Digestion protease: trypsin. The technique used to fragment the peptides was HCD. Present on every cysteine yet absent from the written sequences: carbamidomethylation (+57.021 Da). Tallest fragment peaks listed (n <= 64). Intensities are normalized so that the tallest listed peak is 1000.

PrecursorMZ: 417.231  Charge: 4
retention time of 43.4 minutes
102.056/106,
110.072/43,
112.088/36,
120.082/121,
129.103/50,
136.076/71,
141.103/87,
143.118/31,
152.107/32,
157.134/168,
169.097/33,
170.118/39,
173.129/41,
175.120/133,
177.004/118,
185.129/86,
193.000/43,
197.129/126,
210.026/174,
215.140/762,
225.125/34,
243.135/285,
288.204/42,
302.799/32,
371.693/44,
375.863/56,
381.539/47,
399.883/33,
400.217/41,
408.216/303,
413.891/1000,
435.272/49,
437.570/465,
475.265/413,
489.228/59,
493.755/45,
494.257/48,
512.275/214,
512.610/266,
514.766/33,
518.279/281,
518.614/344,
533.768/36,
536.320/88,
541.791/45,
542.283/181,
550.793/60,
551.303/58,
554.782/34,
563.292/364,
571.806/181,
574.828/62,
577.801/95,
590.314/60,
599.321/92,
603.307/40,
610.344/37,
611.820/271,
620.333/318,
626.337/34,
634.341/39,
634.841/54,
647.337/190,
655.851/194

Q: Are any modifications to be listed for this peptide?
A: None.

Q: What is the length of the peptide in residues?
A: The peptide has 14 residues.

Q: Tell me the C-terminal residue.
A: Arginine [R].

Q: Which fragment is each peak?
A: 413.89 -> y10^3+, 215.14 -> a2, 437.57 -> y11^3+, 475.27 -> y12^3+, 563.29 -> y9-17^2+, 518.61 -> y13^3+ isotope, 620.33 -> y10^2+, 243.14 -> b2, 518.28 -> y13^3+, 611.82 -> y10-17^2+, 655.85 -> y11^2+, 647.34 -> y11-17^2+, 571.81 -> y9^2+, 157.13 -> internal IA-28, 175.12 -> y1, 120.08 -> Imm-F, 102.06 -> Imm-E, 141.10 -> internal AP-28, 185.13 -> internal IA, 489.23 -> y4, 381.54 -> y9^3+, 371.69 -> y6^2+, 112.09 -> Imm-R-17, 225.13 -> b2-18, 169.10 -> internal AP, 514.77 -> y8-17^2+

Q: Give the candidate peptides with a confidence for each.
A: LEIAPPFRPRPCGR
Estimated confidence: 99%
Could also be: none

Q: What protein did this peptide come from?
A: Protein kinase C gamma type (Prkcg, P63318, Mus musculus), residues 625 to 638.